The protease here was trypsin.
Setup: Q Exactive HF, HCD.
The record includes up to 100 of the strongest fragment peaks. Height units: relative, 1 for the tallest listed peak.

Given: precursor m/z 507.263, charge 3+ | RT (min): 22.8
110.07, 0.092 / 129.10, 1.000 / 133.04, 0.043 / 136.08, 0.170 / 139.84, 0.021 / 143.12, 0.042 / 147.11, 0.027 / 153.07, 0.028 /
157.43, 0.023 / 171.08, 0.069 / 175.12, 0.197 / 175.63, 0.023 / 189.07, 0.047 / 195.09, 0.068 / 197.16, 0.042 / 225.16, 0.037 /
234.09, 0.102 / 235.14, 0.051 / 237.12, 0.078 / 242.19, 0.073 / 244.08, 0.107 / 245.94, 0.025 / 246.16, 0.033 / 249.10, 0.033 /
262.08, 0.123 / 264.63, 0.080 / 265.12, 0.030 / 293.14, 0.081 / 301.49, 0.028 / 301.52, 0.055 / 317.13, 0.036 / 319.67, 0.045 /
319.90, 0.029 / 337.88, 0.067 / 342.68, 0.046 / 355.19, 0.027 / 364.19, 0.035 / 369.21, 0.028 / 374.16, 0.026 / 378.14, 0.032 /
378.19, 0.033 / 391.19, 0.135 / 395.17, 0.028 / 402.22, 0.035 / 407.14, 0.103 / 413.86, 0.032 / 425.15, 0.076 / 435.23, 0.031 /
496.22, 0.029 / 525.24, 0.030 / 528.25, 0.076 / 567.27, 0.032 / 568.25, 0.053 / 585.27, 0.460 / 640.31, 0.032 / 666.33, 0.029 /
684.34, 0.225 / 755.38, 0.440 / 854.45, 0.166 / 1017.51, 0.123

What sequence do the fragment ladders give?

Neutral mass 1518.767 Da (precursor m/z 507.263, 3+).

y ions read from the C-terminal end; the starting point is water plus a proton (19.018):
y1 175.12: +156.10 = R
y3 391.19: +216.07 = a gap that fits D + T, or E + S (order open)
y4 528.25: +137.06 = H
y5 585.27: +57.02 = G
y6 684.34: +99.07 = V
y7 755.38: +71.04 = A
y8 854.45: +99.07 = V
y9 1017.51: +163.06 = Y
Subtract the last y ion from the whole peptide (MH+): 502.26 = residues left unassigned

b series, N-terminal residue first, counted from a proton (1.007):
b2 242.19: +241.18 = a gap that fits K + L/I (order open)
b3 402.22: +160.03 = C(+57.02)
b5 666.33: +264.11 = a gap that fits T + Y (order open)

Between the cleavages of b 402.22 and y 1017.51, by the precursor mass: 101.05 = T

Sequence with mass gaps: [gap 241.18]C(cam)TYVAVGH[gap 216.07]R.

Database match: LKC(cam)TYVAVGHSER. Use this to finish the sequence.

241.18: LK, 241.179 by calculation
216.07: SE, 216.075 by calculation
The peptide's calculated mass is 1518.761 Da.

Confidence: 0.98
What each peak is: 110.07 imm(H) | 133.04 imm(C(cam)) | 136.08 imm(Y) | 175.12 y1 | 195.09 GH internal | 225.16 b2-NH3 | 234.09 C(cam)T-CO internal | 237.12 TY-CO internal | 242.19 b2 | 244.08 C(cam)T-H2O internal | 262.08 C(cam)T internal | 264.63 y4++ | 265.12 TY internal | 293.14 y5++ | 342.68 y6++ | 364.19 TYV internal | 374.16 y3-NH3 | 378.19 y7++ | 391.19 y3 | 402.22 b3 | 407.14 C(cam)TY-H2O internal | 425.15 C(cam)TY internal | 528.25 y4 | 567.27 y5-H2O | 568.25 y5-NH3 | 585.27 y5 | 666.33 b5 | 684.34 y6 | 755.38 y7 | 854.45 y8 | 1017.51 y9